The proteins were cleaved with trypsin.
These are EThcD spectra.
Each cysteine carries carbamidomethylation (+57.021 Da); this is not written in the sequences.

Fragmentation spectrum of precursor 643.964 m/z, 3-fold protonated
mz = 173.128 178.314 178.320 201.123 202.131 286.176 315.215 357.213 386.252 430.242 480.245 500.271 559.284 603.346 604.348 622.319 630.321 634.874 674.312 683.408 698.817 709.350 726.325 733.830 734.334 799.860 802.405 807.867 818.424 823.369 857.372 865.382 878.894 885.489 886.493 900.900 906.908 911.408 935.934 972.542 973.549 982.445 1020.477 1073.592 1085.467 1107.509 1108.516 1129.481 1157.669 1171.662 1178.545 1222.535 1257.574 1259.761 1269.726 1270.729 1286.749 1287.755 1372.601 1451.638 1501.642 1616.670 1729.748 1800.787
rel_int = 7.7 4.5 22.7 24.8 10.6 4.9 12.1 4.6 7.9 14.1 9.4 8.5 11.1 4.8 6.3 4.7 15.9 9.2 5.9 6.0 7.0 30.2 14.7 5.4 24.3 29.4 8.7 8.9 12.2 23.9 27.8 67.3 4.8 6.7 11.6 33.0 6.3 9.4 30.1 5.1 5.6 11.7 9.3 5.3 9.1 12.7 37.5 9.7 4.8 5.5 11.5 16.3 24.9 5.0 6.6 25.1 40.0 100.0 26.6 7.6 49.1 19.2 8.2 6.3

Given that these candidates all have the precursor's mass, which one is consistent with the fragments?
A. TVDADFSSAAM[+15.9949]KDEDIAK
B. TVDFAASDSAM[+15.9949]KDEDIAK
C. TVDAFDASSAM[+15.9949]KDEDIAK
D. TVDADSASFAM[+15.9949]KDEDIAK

Candidate B.

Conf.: 99%
Annotation:
* 818.424 = y7
* 698.817 = y13²⁺
* 734.334 = y14²⁺
* 807.867 = y15²⁺
* 1729.748 = y16
* 865.382 = y16²⁺
* 202.131 = z2
* 315.215 = z3
* 430.242 = z4
* 559.284 = z5
* 674.312 = z6
* 802.405 = z7
* 1020.477 = z9
* 1107.509 = z10
* 1222.535 = z11
* 1451.638 = z14
* 726.325 = z14²⁺
* 799.860 = z15²⁺
* 857.372 = z16²⁺
* 906.908 = z17²⁺
* 201.123 = b2
* 480.245 = c4
* 622.319 = c6
* 709.350 = c7
* 911.408 = c9
* 982.445 = c10
* 1129.481 = c11
* 1257.574 = c12
* 1372.601 = c13
* 1501.642 = c14
* 1616.670 = c15
* 1800.787 = c17
* 900.900 = c17²⁺
* 1108.516 = z10+H
* 823.369 = c8-H
* 173.128 = a2
Likely co-fragmented peptide: VITAQAVGGTGALK, charge 2, m/z 643.38; its peaks: y7 603.346, b7 683.408, y11 972.542, y12 1073.592